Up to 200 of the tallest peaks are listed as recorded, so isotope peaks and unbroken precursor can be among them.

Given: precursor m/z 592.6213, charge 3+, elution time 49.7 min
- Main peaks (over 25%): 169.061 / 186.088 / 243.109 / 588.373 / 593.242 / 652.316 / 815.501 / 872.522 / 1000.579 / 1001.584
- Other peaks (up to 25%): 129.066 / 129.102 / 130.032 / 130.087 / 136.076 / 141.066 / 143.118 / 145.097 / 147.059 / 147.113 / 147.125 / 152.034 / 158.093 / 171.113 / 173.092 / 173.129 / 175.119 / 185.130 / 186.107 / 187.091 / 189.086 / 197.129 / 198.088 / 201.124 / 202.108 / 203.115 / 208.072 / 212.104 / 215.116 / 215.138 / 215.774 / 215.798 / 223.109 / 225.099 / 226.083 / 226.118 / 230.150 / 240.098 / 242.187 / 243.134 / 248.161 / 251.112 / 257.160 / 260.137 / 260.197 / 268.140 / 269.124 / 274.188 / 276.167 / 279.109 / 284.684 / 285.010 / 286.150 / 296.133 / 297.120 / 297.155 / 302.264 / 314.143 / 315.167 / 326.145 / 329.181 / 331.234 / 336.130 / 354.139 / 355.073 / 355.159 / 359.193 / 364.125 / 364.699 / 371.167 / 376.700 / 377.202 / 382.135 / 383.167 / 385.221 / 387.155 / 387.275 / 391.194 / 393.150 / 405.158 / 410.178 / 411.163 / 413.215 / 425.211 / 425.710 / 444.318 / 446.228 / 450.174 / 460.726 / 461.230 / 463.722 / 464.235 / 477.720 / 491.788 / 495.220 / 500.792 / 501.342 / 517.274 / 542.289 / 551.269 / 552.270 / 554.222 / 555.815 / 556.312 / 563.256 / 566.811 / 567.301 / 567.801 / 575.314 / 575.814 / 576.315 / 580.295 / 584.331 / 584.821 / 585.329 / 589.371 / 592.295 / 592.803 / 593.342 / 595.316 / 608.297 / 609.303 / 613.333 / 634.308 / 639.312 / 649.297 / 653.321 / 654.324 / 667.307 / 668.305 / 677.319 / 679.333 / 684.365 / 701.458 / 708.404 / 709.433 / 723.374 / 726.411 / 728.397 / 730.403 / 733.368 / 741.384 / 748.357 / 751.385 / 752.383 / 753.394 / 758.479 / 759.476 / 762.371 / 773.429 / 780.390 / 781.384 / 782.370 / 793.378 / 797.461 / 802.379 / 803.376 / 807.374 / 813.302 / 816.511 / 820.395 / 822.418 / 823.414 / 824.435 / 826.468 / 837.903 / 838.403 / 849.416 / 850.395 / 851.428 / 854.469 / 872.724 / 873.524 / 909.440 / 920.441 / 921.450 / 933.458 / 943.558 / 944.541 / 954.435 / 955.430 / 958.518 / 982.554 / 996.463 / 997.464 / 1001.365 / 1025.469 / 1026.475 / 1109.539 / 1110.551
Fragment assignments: y1 +K 147.11 | y2 +T 248.16 | y4 +SE 464.24 | y5 +S 551.27 | y6 +T 652.32 | y7 +V 751.39 | y8 +A 822.42 | y9 +C[Propionamide] 996.46 | y10 +L 1109.54 | y14++ 802.38 | y15++ +A 837.90 | b2 +TA 173.09 | b5 +EDH 554.22 | b6 +L 667.31 | b7 +L 780.39 | b8 +C[Propionamide] 954.44 | b8++ 477.72 | b9 +A 1025.47 | y1-H2O 129.10 | y1-NH3 130.09 | y2-H2O 230.15 | y3-H2O 359.19 | y4-H2O 446.23 | y6-H2O 634.31 | y7-H2O 733.37 | y14-H2O++ 793.38 | b6-H2O 649.30 | b7-H2O 762.37 | a2 145.10 | a6 639.31 | y5 M+1 552.27 | y6 M+1 653.32 | y6 M+2 654.32 | b6 M+1 668.31 | y7 M+1 752.38 | y8 M+1 823.41 | y15++ M+1 838.40 | y9 M+1 997.46 | b9 M+1 1026.48 | y10 M+1 1110.55
Best hit: TAEDHLLC[Propionamide]AVTSSETK (confidence 90%)
Mods: propionamide on C8
Formula: C73H122N20O29S
Matched intensity: 19%
Cleavages seen: 12 of 15
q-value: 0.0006
Organism: Ectocarpus siliculosus
Order taken from the database: E3-H5, S13-E14

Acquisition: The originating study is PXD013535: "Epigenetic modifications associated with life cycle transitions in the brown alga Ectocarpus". The biological material was derived from Ectocarpus siliculosus. Recorded for this sample: strain: Ec32; material: histones from isolated nuclei; extract: acid-extracted histones, SDS-PAGE gel band, protease digest. The protease used was trypsin. MS instrument: Q Exactive HF-X | fragmentation: HCD.